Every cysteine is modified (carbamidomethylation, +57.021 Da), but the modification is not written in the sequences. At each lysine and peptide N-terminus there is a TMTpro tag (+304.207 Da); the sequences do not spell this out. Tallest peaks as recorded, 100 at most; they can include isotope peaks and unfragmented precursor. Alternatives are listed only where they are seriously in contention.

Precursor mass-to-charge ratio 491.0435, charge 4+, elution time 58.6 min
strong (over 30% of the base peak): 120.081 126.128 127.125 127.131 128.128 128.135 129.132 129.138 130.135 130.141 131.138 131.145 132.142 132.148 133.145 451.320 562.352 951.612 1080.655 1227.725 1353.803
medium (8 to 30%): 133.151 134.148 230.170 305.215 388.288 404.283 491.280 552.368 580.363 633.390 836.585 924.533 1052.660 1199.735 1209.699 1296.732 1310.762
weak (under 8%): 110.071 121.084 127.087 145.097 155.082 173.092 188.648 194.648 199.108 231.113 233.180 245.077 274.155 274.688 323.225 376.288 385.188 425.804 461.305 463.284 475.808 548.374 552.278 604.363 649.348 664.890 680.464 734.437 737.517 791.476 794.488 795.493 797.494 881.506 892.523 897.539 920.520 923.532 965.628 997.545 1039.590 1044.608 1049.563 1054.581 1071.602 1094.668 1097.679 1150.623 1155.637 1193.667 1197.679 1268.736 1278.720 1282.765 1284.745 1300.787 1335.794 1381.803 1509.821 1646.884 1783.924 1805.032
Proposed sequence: VKDEFTAE[Dehydrated]K
How sure: about even
Other contenders: VKDEFT[Dehydrated]AEK (less likely)
Too few site-determining ions to place the modification firmly.
Interpreted peaks (first sequence): 1080.655 b4, 951.612 b3, 451.320 y1, 120.081 Imm-F, 126.128 tag reporter, 1227.725 b5, 129.132 tag reporter, 130.135 tag reporter, 127.131 tag reporter, 128.135 tag reporter, 131.138 tag reporter, 130.141 tag reporter, 128.128 tag reporter, 133.145 tag reporter, 562.352 y2, 132.142 tag reporter, 132.148 tag reporter, 127.125 tag reporter, 129.138 tag reporter, 131.145 tag reporter, 133.151 tag reporter, 305.215 cleaved tag, 134.148 tag reporter, 836.585 b2, 1052.660 a4, 1310.762 b6-H2O, 1199.735 a5, 633.390 y3, 404.283 b1, 734.437 y4, 145.097 int(TA-CO), 155.082 int(TA-H2O), 173.092 int(TA), 121.084 Imm-F isotope, 1381.803 b7-H2O, 245.077 int(DE), 664.890 b6++, 881.506 y5, 376.288 a1

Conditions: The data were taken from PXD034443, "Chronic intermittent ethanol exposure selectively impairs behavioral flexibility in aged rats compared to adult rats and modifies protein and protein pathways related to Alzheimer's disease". In terms of species, the sample is from Rattus norvegicus. Experimental condition: material: hippocampus; time: young adult (8 weeks old at start); tmt mix: ethanol gavage and water gavage rats; fraction: 4. Digest: trypsin. Data were collected on Q Exactive HF.